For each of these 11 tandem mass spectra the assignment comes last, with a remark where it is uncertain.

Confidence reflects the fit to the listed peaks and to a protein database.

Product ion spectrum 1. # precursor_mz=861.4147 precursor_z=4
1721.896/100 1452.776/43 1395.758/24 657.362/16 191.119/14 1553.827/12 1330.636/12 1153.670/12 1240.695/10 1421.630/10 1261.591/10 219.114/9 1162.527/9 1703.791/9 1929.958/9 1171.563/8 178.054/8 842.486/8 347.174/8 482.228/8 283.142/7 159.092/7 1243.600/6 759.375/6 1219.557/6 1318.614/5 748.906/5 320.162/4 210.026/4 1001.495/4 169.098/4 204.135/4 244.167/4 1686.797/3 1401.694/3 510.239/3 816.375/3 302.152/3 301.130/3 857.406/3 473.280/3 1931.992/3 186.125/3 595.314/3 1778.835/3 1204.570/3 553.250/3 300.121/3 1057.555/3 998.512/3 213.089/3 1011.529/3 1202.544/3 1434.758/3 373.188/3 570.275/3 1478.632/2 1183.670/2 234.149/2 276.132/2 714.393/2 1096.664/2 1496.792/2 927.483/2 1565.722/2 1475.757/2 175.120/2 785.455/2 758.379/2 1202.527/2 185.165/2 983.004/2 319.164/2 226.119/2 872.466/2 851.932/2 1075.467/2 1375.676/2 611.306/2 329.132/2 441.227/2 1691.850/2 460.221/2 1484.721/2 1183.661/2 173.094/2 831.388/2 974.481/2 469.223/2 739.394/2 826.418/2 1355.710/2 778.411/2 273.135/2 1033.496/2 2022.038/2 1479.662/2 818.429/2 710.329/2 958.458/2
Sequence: AFQYVETHGEVC[Carbamidomethyl]PANWTPDSPTIK[Carbamidomethyl]PSPAASK
Estimated probability: 0.70
Alternatives: -
Measured neutral mass: 3441.630 Da
Peak identities: 159.092 is imm(W) | 169.098 is internal-PA | 191.119 is a2 | 213.089 is internal-PD | 219.114 is b2 | 234.149 is y2 | 273.135 is internal-NW-CO | 283.142 is internal-PAN | 300.121 is internal-PDS | 301.130 is internal-NW | 329.132 is internal-C[Carbamidomethyl]PA | 347.174 is b3 | 469.223 is internal-PANW | 473.280 is y5 | 510.239 is b4 | 570.275 is internal-PANWT | 611.306 is internal-PDSPTI | 657.362 is y7 | 842.486 is y8 | 927.483 is y17^2 | 958.458 is b8-H2O | 1011.529 is y19^2 | 1033.496 is b9 | 1153.670 is y11 | 1162.527 is b10 | 1240.695 is y12 | 1243.600 is b11-H2O | 1261.591 is b11 | 1355.710 is y13 | 1421.630 is b12 | 1434.758 is y14-H2O | 1452.776 is y14 | 1553.827 is y15 | 1703.791 is b15 | 1721.896 is y16-H2O | 2022.038 is y19

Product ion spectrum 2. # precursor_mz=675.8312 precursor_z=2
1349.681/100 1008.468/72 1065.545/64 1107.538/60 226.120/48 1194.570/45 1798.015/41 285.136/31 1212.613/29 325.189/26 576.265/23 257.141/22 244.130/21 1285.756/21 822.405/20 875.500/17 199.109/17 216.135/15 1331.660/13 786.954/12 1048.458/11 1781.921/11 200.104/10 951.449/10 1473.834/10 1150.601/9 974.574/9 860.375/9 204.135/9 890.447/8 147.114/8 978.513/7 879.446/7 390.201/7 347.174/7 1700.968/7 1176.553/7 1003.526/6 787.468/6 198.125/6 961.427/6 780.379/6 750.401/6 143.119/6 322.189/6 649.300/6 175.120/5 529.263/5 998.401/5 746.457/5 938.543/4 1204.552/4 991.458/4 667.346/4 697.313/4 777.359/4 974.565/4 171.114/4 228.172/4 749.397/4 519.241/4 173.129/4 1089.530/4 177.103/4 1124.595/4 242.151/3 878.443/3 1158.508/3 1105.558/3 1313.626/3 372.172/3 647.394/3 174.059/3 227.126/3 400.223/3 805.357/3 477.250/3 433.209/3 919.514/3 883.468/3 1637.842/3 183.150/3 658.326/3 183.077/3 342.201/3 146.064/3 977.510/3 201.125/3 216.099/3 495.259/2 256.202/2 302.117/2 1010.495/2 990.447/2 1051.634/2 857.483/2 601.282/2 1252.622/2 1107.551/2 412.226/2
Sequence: [Carbamidomethyl]-VSVGEFVGEGEGK
Estimated probability: 0.70
Alternatives: -
Measured neutral mass: 1349.648 Da
Peak identities: 147.114 is y1 | 204.135 is y2 | 216.135 is a2 | 226.120 is b2-H2O | 244.130 is b2 | 325.189 is b3-H2O | 390.201 is y4 | 400.223 is b4 | 433.209 is internal-VGEF | 519.241 is y5 | 529.263 is b5 | 576.265 is y6 | 658.326 is b6-H2O | 822.405 is y8 | 951.449 is y9 | 1008.468 is y10 | 1089.530 is y11-H2O | 1107.538 is y11 | 1176.553 is y12-H2O | 1194.570 is y12 | 1204.552 is b12

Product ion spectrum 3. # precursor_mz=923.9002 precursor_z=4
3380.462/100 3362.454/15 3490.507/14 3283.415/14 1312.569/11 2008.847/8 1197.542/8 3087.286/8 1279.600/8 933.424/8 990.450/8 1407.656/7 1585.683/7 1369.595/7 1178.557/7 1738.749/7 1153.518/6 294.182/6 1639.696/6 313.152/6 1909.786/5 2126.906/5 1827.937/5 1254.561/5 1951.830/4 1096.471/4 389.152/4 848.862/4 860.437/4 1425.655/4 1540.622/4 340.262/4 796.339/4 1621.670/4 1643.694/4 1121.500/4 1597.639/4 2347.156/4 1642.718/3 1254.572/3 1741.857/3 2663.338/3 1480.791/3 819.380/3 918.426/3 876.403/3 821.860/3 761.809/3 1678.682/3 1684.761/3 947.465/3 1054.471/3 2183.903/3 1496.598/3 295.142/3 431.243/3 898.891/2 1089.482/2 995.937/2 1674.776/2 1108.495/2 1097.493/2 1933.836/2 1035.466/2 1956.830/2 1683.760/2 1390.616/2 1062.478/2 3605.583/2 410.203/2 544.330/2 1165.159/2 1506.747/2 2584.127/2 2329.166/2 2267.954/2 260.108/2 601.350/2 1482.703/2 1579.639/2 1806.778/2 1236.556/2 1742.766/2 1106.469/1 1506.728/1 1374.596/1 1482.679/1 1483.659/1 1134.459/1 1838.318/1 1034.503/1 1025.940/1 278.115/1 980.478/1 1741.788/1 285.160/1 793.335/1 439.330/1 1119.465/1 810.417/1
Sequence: SPQPPVEEEDEHFDDTVVC[Carbamidomethyl]LDTYNC[Carbamidomethyl]D[Carbamidomethyl]LHFK
Estimated probability: 0.30
Alternatives: SPQPPVEEEDEHFDDTVVC[Carbamidomethyl]LDTYNC[Carbamidomethyl]DLH[Carbamidomethyl]FK, 0.10; SPQPPVEEEDEH[Carbamidomethyl]FDDTVVC[Carbamidomethyl]LDTYNC[Carbamidomethyl]DLHFK, 0.10; SPQPPVEEEDEHFD[Carbamidomethyl]DTVVC[Carbamidomethyl]LDTYNC[Carbamidomethyl]DLHFK, 0.05
Same sequence; the site is what is uncertain.
Measured neutral mass: 3691.572 Da
Peak identities, assuming the first: 260.108 is internal-VC[Carbamidomethyl] | 278.115 is internal-YN | 285.160 is a3 | 294.182 is y2 | 295.142 is b3-H2O | 313.152 is b3 | 389.152 is internal-C[Carbamidomethyl]LD | 410.203 is b4 | 431.243 is y3 | 544.330 is y4 | 819.380 is y19^3 | 821.860 is y12^2 | 876.403 is y6 | 990.450 is y7 | 1025.940 is b18^2 | 1108.495 is b10 | 1153.518 is y8 | 1236.556 is y9-H2O | 1254.561 is y9 | 1369.595 is y10 | 1374.596 is b12 | 1482.679 is y11 | 1642.718 is y12 | 1741.788 is y13 | 1933.836 is b17-H2O | 1951.830 is b17 | 3087.286 is y24 | 3283.415 is y26 | 3362.454 is y27-H2O | 3380.462 is y27 | 3490.507 is y28-H2O | 3605.583 is y29

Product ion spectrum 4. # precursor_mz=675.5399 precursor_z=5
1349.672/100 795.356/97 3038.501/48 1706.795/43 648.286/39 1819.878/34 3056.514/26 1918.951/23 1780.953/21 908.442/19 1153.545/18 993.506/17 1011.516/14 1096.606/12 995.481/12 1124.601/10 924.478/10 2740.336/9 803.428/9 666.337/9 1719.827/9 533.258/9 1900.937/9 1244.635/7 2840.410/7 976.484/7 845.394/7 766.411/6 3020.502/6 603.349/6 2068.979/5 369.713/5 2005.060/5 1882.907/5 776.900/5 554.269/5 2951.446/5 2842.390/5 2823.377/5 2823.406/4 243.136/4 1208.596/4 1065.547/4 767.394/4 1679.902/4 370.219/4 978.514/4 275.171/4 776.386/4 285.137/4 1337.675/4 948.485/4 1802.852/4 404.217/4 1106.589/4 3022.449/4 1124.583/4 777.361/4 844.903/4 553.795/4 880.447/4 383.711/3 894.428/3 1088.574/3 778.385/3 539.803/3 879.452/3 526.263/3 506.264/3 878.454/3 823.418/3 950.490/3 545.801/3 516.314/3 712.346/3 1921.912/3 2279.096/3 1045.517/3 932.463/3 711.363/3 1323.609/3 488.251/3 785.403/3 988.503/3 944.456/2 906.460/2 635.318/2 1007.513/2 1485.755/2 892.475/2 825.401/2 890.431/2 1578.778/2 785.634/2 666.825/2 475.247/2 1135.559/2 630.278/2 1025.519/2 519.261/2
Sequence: [Carbamidomethyl]-LVSQTGPVHAPIFTMSVEVDGNSFEASGPSKK
Estimated probability: 0.20
Alternatives: LVSQTGPVH[Carbamidomethyl]APIFTMSVEVDGNSFEASGPSKK, 0.10
Same sequence; the site is what is uncertain.
Measured neutral mass: 3372.663 Da
Peak identities, assuming the first: 516.314 is y5 | 519.261 is y10^2 | 603.349 is y6 | 776.386 is y22^3 | 785.403 is y8-H2O | 803.428 is y8 | 950.490 is y9 | 976.484 is b18^2 | 1208.596 is y12 | 1323.609 is y13 | 1719.827 is y17-H2O | 2840.410 is b27-H2O

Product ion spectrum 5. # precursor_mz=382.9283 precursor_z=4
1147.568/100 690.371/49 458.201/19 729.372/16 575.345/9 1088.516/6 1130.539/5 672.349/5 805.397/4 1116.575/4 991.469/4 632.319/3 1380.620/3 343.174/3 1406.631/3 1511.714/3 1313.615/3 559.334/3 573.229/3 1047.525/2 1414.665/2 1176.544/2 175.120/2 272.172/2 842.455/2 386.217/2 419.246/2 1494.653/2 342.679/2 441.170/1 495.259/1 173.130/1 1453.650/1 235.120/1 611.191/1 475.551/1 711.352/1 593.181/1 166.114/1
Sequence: NTHC[Carbamidomethyl]SSLPHYQK[Carbamidomethyl]
Estimated probability: 0.20
Alternatives: NTHC[Carbamidomethyl]SSLPH[Carbamidomethyl]YQK, 0.10
Same sequence; the site is what is uncertain.
Measured neutral mass: 1527.684 Da
Peak identities, assuming the first: 495.259 is y3 | 632.319 is y4 | 729.372 is y5 | 842.455 is y6 | 1176.544 is y9 | 1313.615 is y10 | 1414.665 is y11

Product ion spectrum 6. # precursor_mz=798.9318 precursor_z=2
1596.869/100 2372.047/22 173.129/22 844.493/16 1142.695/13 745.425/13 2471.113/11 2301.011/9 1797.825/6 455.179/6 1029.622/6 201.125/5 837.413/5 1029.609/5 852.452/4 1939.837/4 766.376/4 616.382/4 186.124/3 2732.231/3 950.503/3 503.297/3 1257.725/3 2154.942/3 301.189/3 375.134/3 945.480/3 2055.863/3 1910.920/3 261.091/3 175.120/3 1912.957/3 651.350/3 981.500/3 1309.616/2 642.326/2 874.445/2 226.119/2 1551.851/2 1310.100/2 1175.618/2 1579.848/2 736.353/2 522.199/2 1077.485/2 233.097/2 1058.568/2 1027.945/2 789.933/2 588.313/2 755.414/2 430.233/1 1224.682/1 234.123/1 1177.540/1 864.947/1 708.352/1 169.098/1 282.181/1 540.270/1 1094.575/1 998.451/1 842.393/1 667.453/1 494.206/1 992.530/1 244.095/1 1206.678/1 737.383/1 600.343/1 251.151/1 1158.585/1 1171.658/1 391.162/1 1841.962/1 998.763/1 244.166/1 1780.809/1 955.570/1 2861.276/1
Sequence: EIKQ[Ammonia-loss]EAAVELSQLR
Estimated probability: 0.35
Alternatives: -
Measured neutral mass: 1595.849 Da
Peak identities: 175.120 is y1 | 503.297 is y4 | 616.382 is y5 | 736.353 is b7-NH3 | 745.425 is y6 | 789.933 is precursor-H2O^2 | 844.493 is y7 | 852.452 is b8 | 981.500 is b9 | 1094.575 is b10 | 1596.869 is precursor

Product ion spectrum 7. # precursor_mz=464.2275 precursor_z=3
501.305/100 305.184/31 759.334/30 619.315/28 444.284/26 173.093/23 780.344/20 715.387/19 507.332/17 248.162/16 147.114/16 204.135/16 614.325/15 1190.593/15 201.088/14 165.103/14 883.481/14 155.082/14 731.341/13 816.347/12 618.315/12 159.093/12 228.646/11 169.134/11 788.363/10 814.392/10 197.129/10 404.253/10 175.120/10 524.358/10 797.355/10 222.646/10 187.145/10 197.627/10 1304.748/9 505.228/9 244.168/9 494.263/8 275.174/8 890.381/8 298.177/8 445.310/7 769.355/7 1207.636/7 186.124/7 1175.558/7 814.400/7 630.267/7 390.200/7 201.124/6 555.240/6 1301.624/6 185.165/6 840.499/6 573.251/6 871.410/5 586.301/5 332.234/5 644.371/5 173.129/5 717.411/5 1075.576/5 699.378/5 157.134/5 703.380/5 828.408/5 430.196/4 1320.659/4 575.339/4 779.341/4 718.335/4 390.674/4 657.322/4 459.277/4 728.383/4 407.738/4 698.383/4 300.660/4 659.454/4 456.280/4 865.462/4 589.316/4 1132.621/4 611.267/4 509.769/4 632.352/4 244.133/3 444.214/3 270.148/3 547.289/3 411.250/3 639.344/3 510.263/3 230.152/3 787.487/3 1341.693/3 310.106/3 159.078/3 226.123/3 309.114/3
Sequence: AEDKEWMPVTK[Carbamidomethyl]
Estimated probability: 0.60
Alternatives: AEDKEWM[Carbamidomethyl]PVTK, 0.05
Same sequence; the site is what is uncertain.
Measured neutral mass: 1389.661 Da
Peak identities, assuming the first: 159.093 is imm(W) | 173.093 is a2 | 186.124 is y1-H2O | 201.088 is b2 | 204.135 is y1 | 298.177 is internal-PVT | 305.184 is y2 | 404.253 is y3 | 444.214 is b4 | 501.305 is y4 | 555.240 is b5-H2O | 573.251 is b5 | 632.352 is y5 | 731.341 is a6 | 759.334 is b6 | 890.381 is b7 | 1190.593 is y9 | 1301.624 is y10-H2O

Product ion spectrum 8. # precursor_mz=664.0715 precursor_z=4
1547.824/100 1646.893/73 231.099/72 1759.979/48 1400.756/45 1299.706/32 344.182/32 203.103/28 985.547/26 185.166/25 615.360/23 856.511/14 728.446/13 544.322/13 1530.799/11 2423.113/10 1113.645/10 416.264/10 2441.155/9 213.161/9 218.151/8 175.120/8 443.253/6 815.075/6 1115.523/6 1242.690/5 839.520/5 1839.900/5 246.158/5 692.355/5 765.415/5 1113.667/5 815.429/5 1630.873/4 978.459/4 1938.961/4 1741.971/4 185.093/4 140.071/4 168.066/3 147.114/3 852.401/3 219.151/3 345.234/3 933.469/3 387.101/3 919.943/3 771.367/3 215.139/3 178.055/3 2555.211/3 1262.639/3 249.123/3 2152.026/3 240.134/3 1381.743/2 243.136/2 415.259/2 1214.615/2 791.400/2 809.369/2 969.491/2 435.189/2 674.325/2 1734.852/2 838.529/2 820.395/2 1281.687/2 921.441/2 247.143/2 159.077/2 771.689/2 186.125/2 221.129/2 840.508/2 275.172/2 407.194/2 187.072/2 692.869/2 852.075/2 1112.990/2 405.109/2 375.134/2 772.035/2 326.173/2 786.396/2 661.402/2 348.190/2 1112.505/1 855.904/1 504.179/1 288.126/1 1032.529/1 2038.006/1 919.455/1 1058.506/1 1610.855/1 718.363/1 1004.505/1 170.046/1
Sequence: VIEC[Carbamidomethyl]DVVKDYAFVHMEK[Carbamidomethyl]EADAK
Estimated probability: 0.15
Alternatives: VIEC[Carbamidomethyl]DVVKDYAFVHM[Carbamidomethyl]EKEADAK, 0.10; VIEC[Carbamidomethyl]DVVKDYAFVH[Carbamidomethyl]MEKEADAK, 0.05
Same sequence; the site is what is uncertain.
Measured neutral mass: 2652.257 Da
Peak identities, assuming the first: 147.114 is y1 | 185.166 is a2 | 213.161 is b2 | 218.151 is y2 | 240.134 is y6^3 | 771.367 is y19^3 | 852.075 is y21^3 | 855.904 is y14^2 | 919.943 is y15^2 | 969.491 is y16^2 | 978.459 is y8 | 1115.523 is y9 | 2152.026 is y18 | 2423.113 is y20-H2O | 2441.155 is y20

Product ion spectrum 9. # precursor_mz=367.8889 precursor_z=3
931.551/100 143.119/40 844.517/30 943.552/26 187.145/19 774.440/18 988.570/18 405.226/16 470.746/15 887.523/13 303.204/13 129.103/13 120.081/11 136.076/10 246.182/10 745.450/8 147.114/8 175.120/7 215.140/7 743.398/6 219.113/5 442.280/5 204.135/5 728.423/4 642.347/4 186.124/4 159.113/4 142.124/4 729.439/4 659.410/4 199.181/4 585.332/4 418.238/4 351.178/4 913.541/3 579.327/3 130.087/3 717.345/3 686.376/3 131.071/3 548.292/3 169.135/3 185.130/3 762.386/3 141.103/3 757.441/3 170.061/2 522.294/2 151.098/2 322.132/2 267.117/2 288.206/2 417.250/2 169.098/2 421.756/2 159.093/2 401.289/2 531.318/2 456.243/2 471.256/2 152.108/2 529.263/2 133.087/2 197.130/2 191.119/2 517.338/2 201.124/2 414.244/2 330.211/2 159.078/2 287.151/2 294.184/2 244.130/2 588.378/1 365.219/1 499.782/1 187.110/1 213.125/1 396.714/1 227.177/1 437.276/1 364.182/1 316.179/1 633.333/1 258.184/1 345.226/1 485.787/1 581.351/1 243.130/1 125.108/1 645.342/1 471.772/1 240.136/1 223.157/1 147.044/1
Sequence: LTLDKLD[Carbamidomethyl]VK
Estimated probability: 0.35
Alternatives: LTLDKLDVK[Carbamidomethyl], 0.30
Same sequence; the site is what is uncertain.
Measured neutral mass: 1100.645 Da
Peak identities, assuming the first: 129.103 is y1-H2O | 130.087 is y1-NH3 | 147.114 is y1 | 187.145 is a2 | 197.130 is b2-H2O | 215.140 is b2 | 246.182 is y2 | 330.211 is y5^2 | 418.238 is y3 | 485.787 is y8-H2O^2 | 531.318 is y4 | 659.410 is y5 | 774.440 is y6 | 887.523 is y7 | 988.570 is y8

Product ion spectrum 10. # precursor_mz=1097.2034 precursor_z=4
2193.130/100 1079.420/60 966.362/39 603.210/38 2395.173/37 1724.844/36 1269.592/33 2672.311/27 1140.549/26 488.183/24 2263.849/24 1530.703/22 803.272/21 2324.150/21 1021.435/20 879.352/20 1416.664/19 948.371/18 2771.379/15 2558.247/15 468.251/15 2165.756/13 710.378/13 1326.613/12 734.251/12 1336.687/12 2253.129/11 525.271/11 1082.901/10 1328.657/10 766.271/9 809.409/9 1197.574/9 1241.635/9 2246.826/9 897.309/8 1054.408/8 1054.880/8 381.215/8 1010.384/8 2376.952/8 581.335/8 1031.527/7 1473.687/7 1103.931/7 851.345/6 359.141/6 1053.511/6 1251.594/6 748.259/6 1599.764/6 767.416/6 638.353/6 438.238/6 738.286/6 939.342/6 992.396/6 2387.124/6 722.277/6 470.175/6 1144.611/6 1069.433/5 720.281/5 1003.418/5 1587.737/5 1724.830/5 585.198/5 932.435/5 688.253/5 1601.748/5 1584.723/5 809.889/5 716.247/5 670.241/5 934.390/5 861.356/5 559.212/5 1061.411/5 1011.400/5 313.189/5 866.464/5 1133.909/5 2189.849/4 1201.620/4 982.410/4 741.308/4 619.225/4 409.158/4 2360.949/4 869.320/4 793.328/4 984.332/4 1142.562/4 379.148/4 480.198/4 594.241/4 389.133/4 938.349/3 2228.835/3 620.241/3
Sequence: unidentified
Measured neutral mass: 4384.784 Da

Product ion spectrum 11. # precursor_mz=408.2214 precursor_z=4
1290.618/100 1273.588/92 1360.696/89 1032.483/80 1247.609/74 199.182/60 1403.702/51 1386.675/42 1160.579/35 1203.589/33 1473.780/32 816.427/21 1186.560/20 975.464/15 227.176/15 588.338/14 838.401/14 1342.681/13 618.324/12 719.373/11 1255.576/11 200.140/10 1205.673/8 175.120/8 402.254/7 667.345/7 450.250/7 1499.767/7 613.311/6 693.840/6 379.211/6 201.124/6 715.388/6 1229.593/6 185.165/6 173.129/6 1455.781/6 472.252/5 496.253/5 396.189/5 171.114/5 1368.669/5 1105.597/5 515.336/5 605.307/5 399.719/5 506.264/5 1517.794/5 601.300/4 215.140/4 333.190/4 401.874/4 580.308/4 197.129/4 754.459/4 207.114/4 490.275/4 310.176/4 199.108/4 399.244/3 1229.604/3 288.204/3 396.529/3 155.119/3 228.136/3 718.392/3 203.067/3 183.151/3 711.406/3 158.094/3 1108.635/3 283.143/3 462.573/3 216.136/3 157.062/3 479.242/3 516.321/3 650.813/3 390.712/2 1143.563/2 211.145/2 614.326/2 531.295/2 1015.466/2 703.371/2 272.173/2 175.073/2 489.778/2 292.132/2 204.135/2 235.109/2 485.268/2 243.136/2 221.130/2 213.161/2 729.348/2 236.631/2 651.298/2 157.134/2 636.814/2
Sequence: LLLSK[Carbamyl]GHSC[Carbamidomethyl]YRPR
Estimated probability: 0.60
Alternatives: [Carbamyl]-LLLSKGHSC[Carbamidomethyl]YRPR, 0.20
Same sequence; the site is what is uncertain.
Measured neutral mass: 1628.856 Da
Peak identities, assuming the first: 158.094 is y1-NH3 | 173.129 is internal-LS-CO | 175.120 is y1 | 199.182 is a2 | 201.124 is internal-LS | 227.176 is b2 | 272.173 is y2 | 506.264 is y12^3 | 693.840 is y11-NH3^2 | 719.373 is b12-H2O^2 | 838.401 is y6 | 975.464 is y7 | 1015.466 is y8-NH3 | 1032.483 is y8 | 1186.560 is y9-NH3 | 1203.589 is y9 | 1273.588 is y10-NH3 | 1290.618 is y10 | 1386.675 is y11-NH3 | 1403.702 is y11 | 1499.767 is y12-NH3

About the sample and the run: The sample derives from Homo sapiens. Protease for the digest: trypsin. Note that the instrument was Orbitrap Exploris 480. Note that fragments of known charge are reported as if singly charged.